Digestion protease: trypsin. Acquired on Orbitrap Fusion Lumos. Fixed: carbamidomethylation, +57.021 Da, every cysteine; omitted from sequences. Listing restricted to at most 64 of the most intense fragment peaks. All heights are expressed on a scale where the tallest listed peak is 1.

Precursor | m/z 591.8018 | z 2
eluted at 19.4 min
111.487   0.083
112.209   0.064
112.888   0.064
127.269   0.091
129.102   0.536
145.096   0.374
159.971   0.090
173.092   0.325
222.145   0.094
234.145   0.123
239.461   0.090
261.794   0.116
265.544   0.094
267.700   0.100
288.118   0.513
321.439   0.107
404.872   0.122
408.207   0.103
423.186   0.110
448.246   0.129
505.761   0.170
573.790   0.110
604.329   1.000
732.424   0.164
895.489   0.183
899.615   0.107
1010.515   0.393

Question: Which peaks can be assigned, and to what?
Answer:
* 234.145 = y2+
* 408.207 = y4+
* 604.329 = y6+
* 732.424 = y7+
* 895.489 = y8+
* 448.246 = y8++
* 1010.515 = y9+
* 505.761 = y9++
* 173.092 = b2+
* 288.118 = b3+
* 129.102 = y1-H2O+
* 145.096 = a2+

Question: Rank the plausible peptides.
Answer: TADYKPVSSSK
Chance of being right: 99%

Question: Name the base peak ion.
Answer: The peak at m/z 604.329 is y6+: the last 6 residues (PVSSSK), charge 1+.

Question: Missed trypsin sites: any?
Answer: No missed cleavages.

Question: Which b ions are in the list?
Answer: b2 and b3.